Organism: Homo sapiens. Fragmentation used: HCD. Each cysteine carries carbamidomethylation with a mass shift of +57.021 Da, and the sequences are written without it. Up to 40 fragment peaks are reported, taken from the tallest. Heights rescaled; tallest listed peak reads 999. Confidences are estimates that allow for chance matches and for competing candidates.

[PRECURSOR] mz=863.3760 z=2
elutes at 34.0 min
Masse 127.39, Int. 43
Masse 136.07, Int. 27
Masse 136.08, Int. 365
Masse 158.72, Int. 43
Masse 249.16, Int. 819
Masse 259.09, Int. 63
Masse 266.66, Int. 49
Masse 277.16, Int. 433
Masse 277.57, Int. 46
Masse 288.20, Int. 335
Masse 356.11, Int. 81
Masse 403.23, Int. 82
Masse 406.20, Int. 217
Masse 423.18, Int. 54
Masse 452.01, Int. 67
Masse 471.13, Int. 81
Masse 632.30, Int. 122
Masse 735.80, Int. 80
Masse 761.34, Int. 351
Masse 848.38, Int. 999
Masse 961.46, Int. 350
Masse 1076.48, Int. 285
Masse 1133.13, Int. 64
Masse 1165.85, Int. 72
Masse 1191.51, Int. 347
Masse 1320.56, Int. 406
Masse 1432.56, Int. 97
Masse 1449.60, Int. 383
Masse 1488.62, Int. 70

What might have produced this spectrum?
YLEEDDISENDDLR
Match probability: 99%

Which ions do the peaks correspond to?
{"288.20": "y2 +LR", "403.23": "y3 +D", "632.30": "y5 +ND", "761.34": "y6 +E", "848.38": "y7 +S", "961.46": "y8 +I", "1076.48": "y9 +D", "1191.51": "y10 +D", "1320.56": "y11 +E", "1449.60": "y12 +E", "277.16": "b2 +YL", "406.20": "b3 +E", "249.16": "a2", "259.09": "int. EE", "136.08": "imm(Y)"}